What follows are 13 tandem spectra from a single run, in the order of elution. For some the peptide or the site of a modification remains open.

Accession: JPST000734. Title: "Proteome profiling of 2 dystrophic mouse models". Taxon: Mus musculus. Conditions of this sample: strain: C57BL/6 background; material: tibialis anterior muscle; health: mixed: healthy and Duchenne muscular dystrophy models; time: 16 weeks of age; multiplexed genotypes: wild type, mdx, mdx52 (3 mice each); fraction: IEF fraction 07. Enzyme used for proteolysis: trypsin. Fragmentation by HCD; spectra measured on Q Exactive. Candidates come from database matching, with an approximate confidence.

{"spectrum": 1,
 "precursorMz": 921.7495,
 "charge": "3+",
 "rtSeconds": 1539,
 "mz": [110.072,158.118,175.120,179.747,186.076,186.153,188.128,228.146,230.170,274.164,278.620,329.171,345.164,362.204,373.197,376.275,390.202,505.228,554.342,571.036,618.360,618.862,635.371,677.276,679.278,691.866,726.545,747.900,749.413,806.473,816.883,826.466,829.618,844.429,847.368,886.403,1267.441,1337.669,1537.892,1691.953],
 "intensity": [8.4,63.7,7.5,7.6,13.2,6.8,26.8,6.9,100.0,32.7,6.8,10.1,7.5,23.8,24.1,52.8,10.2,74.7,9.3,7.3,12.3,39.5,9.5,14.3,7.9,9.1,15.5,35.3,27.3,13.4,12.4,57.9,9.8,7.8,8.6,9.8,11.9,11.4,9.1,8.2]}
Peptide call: (tmt)-C(cam)DGDEDC(cam)ADGSDEK(tmt)NC(cam)VK(tmt) as its M+2 isotope, 90%
Bond coverage: 8 of 17; Order taken from the database: G3-D4, E5-D9, G10-D12, E13-K14, C16-V17
Ion assignments:
- 230.170: intact tag
- 362.204: a1
- 376.275: y1
- 390.202: b1
- 505.228: b2
- 618.360: y6^2+
- 618.862: y6^2+ M+1
- 635.371: y3
- 677.276: b4
- 747.900: y9^2+
- 749.413: y4
- 1267.441: b9

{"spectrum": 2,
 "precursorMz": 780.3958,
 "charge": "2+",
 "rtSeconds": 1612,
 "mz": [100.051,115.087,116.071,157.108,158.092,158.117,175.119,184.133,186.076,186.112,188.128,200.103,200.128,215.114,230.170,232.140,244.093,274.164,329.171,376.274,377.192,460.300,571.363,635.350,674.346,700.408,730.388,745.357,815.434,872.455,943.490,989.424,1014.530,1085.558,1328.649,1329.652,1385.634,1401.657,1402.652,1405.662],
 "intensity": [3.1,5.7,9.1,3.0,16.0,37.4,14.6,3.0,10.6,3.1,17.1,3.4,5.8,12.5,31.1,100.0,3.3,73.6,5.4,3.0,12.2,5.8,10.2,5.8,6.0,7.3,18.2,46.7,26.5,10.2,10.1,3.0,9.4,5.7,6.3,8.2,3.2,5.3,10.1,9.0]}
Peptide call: (tmt)-IK(succ)EDGAAAQDGR, 90%
Mass error: -1.3 ppm; Bond coverage: 9 of 11; Order taken from the database: I1-K2, Q9-D10
Ion assignments:
- 157.108: y1-H2O
- 158.092: y1-NH3
- 175.119: y1
- 200.103: internal AQ
- 215.114: y2-NH3
- 230.170: intact tag
- 232.140: y2
- 244.093: internal QD
- 571.363: b2
- 700.408: b3
- 745.357: y8
- 815.434: b4
- 872.455: b5
- 943.490: b6
- 989.424: y10
- 1014.530: b7
- 1085.558: b8
- 1328.649: b10
- 1329.652: b10 M+1

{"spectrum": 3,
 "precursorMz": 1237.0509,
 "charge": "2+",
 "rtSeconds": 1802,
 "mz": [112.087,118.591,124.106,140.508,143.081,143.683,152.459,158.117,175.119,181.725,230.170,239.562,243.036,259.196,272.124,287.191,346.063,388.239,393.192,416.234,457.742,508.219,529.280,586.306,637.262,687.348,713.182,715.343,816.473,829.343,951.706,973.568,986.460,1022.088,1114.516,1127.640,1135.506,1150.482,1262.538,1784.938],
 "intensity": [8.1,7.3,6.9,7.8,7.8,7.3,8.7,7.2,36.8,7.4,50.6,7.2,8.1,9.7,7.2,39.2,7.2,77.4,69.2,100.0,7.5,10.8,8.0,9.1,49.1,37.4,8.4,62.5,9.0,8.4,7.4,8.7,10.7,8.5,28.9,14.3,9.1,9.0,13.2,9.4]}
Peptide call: (tmt)-GEP(ox)GEP(ox)GTAGPP(ox)GPSVGDEDSMR, 70%
Ion assignments:
- 112.087: Imm-R-NH3
- 175.119: y1
- 230.170: intact tag
- 259.196: a1
- 272.124: internal P(ox)GT
- 287.191: b1
- 388.239: a2
- 393.192: y3
- 416.234: b2
- 508.219: y4
- 529.280: b3
- 586.306: b4
- 637.262: y5
- 687.348: a5
- 715.343: b5
- 986.460: b8
- 1114.516: b10
- 1262.538: y12

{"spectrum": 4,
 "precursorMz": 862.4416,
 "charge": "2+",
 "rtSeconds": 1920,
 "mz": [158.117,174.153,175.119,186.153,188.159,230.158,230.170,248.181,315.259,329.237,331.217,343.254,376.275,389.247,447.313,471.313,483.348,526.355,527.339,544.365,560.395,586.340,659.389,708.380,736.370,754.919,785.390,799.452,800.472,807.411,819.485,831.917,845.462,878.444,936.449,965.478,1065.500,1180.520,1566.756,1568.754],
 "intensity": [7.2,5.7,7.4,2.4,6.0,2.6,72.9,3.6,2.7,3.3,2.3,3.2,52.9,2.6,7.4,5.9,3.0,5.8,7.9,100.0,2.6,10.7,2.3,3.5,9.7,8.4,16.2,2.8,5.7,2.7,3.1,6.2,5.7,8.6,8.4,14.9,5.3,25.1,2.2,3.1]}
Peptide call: (tmt)-DYK(succ)AEEDPAK(tmt), 90%
Mass error: -1.8 ppm; Bond coverage: 7 of 9; Order taken from the database: D1-K3
Ion assignments:
- 230.170: intact tag
- 376.275: y1
- 447.313: y2
- 526.355: y3-H2O
- 527.339: y3-NH3
- 544.365: y3
- 659.389: y4
- 708.380: a3
- 736.370: b3
- 807.411: b4
- 936.449: b5
- 1065.500: b6
- 1180.520: b7

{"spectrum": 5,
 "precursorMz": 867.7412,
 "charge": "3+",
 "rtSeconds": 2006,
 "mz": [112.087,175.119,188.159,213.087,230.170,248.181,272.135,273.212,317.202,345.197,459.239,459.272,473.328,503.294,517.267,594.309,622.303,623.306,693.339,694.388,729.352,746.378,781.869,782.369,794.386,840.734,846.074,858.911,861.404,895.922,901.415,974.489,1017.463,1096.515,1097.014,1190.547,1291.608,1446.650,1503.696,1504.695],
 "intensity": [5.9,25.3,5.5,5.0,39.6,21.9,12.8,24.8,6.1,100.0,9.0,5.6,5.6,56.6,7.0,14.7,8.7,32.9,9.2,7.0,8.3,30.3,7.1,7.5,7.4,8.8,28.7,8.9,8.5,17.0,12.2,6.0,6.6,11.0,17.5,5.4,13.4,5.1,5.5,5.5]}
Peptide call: (tmt)-N(deam)NYATM(ox)RPDSTEIDQDTINR as its M+1 isotope, 85%
Bond coverage: 12 of 19; Order taken from the database: M6-R7, P8-D9, S10-E12, Q15-D16, T17-N19
Ion assignments:
- 112.087: Imm-R-NH3
- 175.119: y1
- 213.087: internal PD
- 230.170: intact tag
- 272.135: y2-NH3
- 317.202: a1
- 345.197: b1
- 459.239: b2
- 503.294: y4
- 594.309: a3
- 622.303: b3
- 623.306: b3 M+1
- 693.339: b4
- 729.352: y6-NH3
- 746.378: y6
- 794.386: b5
- 846.074: p-CH4SO^3+
- 861.404: y7
- 974.489: y8
- 1291.608: y11
- 1503.696: y13
- 1504.695: y13 M+1

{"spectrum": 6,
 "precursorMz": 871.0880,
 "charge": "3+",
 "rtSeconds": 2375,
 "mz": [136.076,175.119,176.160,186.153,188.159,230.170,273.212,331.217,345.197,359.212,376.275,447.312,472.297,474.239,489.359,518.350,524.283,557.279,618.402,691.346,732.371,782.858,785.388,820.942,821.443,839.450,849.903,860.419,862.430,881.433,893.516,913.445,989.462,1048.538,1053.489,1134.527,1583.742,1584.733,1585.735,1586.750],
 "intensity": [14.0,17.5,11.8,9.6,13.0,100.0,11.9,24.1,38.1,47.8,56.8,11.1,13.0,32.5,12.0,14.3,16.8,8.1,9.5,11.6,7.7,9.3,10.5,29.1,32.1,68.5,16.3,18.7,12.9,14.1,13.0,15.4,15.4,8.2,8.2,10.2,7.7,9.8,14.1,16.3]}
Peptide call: (tmt)-DGPLGEDSERYDEEEE(me)AAK(tmt), 10%; (tmt)-DGPLGEDSERYDEEE(me)EAAK(tmt), 10%; (tmt)-DGPLGEDSERYDEE(me)EEAAK(tmt), 10%; (tmt)-DGPLGEDSERYDE(me)EEEAAK(tmt), 10%
These differ only in where the modification sits.
Ion assignments for the leading candidate:
- 136.076: Imm-Y
- 230.170: intact tag
- 345.197: b1
- 376.275: y1
- 447.312: y2
- 518.350: y3
- 849.903: y12^2+
- 913.445: b7
- 1048.538: y7

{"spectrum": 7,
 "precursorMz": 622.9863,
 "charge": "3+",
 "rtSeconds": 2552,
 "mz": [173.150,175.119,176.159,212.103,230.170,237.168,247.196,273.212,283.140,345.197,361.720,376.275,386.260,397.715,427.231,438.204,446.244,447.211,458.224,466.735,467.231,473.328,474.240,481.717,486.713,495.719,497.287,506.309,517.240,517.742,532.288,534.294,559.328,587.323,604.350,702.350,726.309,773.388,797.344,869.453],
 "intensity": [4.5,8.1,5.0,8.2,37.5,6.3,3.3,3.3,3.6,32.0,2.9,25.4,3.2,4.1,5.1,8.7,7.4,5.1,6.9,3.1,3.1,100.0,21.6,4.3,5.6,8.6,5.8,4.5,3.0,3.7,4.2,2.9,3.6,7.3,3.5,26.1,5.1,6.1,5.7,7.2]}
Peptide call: (tmt)-DEIDAPNASLDPK(tmt) with an aluminium ion in place of three protons (+23.958 Da); the site is not settled, 90%
Ion assignments:
- 212.103: internal PN
- 230.170: intact tag
- 237.168: y2^2+
- 283.140: internal APN
- 345.197: b1
- 376.275: y1
- 397.715: y5-H2O^2+
- 446.244: a2
- 473.328: y2
- 474.240: b2
- 559.328: a3
- 587.323: b3
- 702.350: b4
- 773.388: b5

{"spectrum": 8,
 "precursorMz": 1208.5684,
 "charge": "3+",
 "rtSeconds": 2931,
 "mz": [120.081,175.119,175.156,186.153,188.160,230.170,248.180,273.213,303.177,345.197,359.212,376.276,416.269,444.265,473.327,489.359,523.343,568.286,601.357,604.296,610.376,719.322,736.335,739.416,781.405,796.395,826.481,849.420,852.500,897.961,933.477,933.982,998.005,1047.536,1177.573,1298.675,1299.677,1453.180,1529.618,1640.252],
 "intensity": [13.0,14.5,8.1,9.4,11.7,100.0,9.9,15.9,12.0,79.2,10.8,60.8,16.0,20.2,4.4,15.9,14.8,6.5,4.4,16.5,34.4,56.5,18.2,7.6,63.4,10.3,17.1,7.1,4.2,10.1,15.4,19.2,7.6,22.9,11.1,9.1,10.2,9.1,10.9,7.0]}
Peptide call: (tmt)-DVC(cam)DSC(cam)SFNVDVEAPRQDSSGQSLESFK(tmt) as its M+2 isotope, 90%; (tmt)-DVC(cam)DSC(cam)SFN(deam)VDVEAPRQDSSGQSLESFK(tmt) as its M+1 isotope, 5%
The extra dalton could be deamidation or an isotope peak.
Bond coverage: 14 of 27; Order taken from the database: S5-D11, P15-D18, S19-S23
Ion assignments for the leading candidate:
- 120.081: Imm-F
- 230.170: intact tag
- 345.197: b1
- 376.276: y1
- 416.269: a2
- 444.265: b2
- 523.343: y2
- 604.296: b3
- 610.376: y3
- 719.322: b4
- 739.416: y4
- 852.500: y5
- 897.961: y14^2+
- 933.477: y15^2+
- 933.982: y15^2+ M+1
- 998.005: y16^2+
- 1047.536: y17^2+
- 1298.675: y10
- 1299.677: y10 M+1

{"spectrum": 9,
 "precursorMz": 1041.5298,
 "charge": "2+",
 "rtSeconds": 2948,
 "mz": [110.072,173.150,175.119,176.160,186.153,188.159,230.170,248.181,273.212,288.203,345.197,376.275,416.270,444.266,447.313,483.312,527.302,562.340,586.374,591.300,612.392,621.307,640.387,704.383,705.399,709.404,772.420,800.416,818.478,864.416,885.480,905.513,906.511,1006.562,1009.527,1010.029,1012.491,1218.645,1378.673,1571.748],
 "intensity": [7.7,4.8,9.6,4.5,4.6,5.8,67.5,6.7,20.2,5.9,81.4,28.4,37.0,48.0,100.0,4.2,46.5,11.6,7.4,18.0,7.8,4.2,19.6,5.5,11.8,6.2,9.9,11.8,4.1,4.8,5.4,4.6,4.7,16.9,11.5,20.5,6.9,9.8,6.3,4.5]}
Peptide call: (tmt)-DVM(ox)IC(cam)PDTSLE(me)DAK(tmt), 90%
Mass error: +1.2 ppm; Bond coverage: 12 of 13; Order taken from the database: P6-D7
Ion assignments:
- 230.170: intact tag
- 345.197: b1
- 376.275: y1
- 416.270: a2
- 444.266: b2
- 447.313: y2
- 527.302: b3-CH4SO
- 562.340: y3
- 591.300: b3
- 640.387: b4-CH4SO
- 704.383: b4
- 705.399: y4
- 800.416: b5-CH4SO
- 818.478: y5
- 864.416: b5
- 905.513: y6
- 906.511: y6 M+1
- 1006.562: y7
- 1009.527: p-CH4SO^2+
- 1010.029: p-CH4SO^2+ M+1
- 1012.491: b7-CH4SO
- 1218.645: y9
- 1378.673: y10
- 1571.748: b12-CH4SO

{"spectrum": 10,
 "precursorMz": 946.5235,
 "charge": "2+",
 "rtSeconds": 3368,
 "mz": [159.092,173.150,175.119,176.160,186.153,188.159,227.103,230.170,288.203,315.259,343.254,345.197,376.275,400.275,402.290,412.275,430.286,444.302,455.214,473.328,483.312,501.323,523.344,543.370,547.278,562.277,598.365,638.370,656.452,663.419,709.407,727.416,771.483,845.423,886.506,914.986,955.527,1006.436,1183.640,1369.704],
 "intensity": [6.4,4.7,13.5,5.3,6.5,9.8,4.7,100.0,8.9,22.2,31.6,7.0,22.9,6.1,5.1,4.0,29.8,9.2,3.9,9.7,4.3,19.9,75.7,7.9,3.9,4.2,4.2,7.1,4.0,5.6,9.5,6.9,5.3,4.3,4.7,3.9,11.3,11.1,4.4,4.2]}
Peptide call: (tmt)-LSAPELDIDAN(deam)FK(tmt), 99%
Mass error: -1.1 ppm; Bond coverage: 9 of 12; Order taken from the database: P4-E5, L6-D7, I8-D9
Ion assignments:
- 227.103: internal PE
- 230.170: intact tag
- 315.259: a1
- 343.254: b1
- 376.275: y1
- 402.290: a2
- 412.275: b2-H2O
- 430.286: b2
- 455.214: internal PELD
- 473.328: a3
- 483.312: b3-H2O
- 501.323: b3
- 523.344: y2
- 638.370: y3
- 709.407: y4
- 727.416: b5
- 955.527: b7
- 1183.640: b9
- 1369.704: b11

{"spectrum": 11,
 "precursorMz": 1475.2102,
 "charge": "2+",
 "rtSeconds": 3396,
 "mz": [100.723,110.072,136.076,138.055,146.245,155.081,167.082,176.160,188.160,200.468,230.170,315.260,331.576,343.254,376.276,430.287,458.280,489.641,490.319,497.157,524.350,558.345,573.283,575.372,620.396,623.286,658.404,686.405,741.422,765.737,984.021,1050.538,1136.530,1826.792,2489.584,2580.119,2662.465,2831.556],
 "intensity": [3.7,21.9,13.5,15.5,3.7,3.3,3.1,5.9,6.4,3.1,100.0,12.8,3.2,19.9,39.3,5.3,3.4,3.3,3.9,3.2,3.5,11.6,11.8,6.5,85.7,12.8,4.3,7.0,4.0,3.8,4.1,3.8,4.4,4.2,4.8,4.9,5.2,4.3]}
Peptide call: (tmt)-LSQQSYNFDPDAC(cam)EESLDPFK(tmt) as its M+1 isotope, 85%
Bond coverage: 7 of 20; Order taken from the database: S5-N7, F8-D18, P19-F20
Ion assignments:
- 136.076: Imm-Y
- 230.170: intact tag
- 315.260: a1
- 343.254: b1
- 376.276: y1
- 430.287: b2
- 558.345: b3
- 620.396: y3
- 658.404: a4
- 686.405: b4
- 1050.538: b7

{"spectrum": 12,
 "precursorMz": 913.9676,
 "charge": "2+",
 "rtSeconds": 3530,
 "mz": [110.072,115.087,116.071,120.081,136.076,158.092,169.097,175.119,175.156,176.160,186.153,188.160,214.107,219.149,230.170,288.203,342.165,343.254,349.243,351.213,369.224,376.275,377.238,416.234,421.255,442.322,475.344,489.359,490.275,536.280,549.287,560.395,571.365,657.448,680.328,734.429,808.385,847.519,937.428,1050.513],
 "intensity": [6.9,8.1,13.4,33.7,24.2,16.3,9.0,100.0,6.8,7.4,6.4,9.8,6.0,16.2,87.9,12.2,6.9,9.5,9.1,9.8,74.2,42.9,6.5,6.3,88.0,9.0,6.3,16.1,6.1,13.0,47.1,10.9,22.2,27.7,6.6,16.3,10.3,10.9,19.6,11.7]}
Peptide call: (tmt)-FGDMQEIIQN(deam)FVR, 99%
Mass error: -1.6 ppm; Bond coverage: 9 of 12; Order taken from the database: G2-D3, I8-Q9, F11-V12
Ion assignments:
- 120.081: Imm-F
- 158.092: y1-NH3
- 175.119: y1
- 230.170: intact tag
- 349.243: a1
- 377.238: b1
- 421.255: y3
- 536.280: y4
- 549.287: b3
- 680.328: b4
- 808.385: b5
- 937.428: b6
- 1050.513: b7

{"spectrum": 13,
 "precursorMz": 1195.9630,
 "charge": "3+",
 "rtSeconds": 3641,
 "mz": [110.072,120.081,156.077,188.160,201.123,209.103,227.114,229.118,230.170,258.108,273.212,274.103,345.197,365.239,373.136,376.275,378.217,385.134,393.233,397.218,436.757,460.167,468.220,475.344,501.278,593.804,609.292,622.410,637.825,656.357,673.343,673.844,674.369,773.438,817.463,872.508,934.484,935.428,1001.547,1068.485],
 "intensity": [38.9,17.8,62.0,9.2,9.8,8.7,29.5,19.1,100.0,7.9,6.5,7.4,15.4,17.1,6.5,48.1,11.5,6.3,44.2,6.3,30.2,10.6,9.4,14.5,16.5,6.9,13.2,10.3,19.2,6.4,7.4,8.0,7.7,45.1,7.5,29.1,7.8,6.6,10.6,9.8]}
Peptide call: (tmt)-YPPSVVESDAADIVFLIDSSDAVK(tmt)PDGIAH, 90%
Mass error: +0.4 ppm; Bond coverage: 9 of 29; Termini: one end was not made by the enzyme; Order taken from the database: P2-S4, S8-K24, P25-D26, G27-I28
Ion assignments:
- 110.072: Imm-H
- 120.081: Imm-F
- 156.077: y1
- 201.123: internal VE-CO
- 209.103: y2-H2O
- 227.114: y2
- 229.118: internal VE
- 230.170: intact tag
- 258.108: internal DAA
- 274.103: internal SDA
- 365.239: a1
- 373.136: internal DAAD
- 393.233: b1
- 397.218: y4
- 609.292: y6
- 656.357: b4-H2O
- 674.369: b4
- 773.438: b5
- 872.508: b6
- 1001.547: b7